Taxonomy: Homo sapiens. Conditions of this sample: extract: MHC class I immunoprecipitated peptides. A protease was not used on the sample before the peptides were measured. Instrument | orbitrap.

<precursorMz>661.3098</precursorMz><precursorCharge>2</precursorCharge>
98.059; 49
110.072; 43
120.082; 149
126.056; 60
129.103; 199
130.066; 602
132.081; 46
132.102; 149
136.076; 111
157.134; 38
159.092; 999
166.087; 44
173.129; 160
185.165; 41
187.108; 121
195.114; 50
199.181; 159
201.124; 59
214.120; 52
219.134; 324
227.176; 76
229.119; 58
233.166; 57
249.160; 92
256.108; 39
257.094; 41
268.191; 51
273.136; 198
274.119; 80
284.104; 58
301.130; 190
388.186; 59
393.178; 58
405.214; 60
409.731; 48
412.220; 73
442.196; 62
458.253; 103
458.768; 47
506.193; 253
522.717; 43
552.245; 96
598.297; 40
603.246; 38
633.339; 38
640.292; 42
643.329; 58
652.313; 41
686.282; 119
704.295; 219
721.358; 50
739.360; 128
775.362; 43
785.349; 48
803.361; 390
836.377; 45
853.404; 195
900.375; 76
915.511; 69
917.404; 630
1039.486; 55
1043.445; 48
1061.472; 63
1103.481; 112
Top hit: KM[Oxidation]DDPTVNWSI
Probability correct: 99%
Molecular formula: C57H88N14O20S
Monoisotopic mass: 1320.6020 Da
Intensity explained: 62%
Bonds covered: 7 of 10
Taxon: Homo sapiens
Order not shown by the fragments: K1-D4
Identified fragments:
98.059; 49 "?"
110.072; 43 "?"
120.082; 149 "?"
126.056; 60 "?"
129.103; 199 "?"
130.066; 602 "?"
132.081; 46 "?"
132.102; 149 "y1"
136.076; 111 "?"
157.134; 38 "?"
159.092; 999 "Imm-W"
166.087; 44 "?"
173.129; 160 "?"
185.165; 41 "?"
187.108; 121 "?"
195.114; 50 "?"
199.181; 159 "?"
201.124; 59 "y2-H2O"
214.120; 52 "int. VN"
219.134; 324 "y2"
227.176; 76 "?"
229.119; 58 "?"
233.166; 57 "?"
249.160; 92 "?"
256.108; 39 "int. WS-H2O"
257.094; 41 "?"
268.191; 51 "?"
273.136; 198 "int. NW-CO"
274.119; 80 "int. WS"
284.104; 58 "?"
301.130; 190 "int. NW"
388.186; 59 "?"
393.178; 58 "b7-H2O 2+"
405.214; 60 "y3"
409.731; 48 "?"
412.220; 73 "int. PTVN"
442.196; 62 "b4-CH4SO"
458.253; 103 "?"
458.768; 47 "?"
506.193; 253 "b4"
522.717; 43 "?"
552.245; 96 "b9 2+"
598.297; 40 "int. PTVNW"
603.246; 38 "b5"
633.339; 38 "?"
640.292; 42 "b6-CH4SO"
643.329; 58 "?"
652.313; 41 "?"
686.282; 119 "b6-H2O"
704.295; 219 "b6"
721.358; 50 "?"
739.360; 128 "b7-CH4SO"
775.362; 43 "a7"
785.349; 48 "b7-H2O"
803.361; 390 "b7"
836.377; 45 "?"
853.404; 195 "b8-CH4SO"
900.375; 76 "b8-NH3"
915.511; 69 "?"
917.404; 630 "b8"
1039.486; 55 "b9-CH4SO"
1043.445; 48 "?"
1061.472; 63 "?"
1103.481; 112 "b9"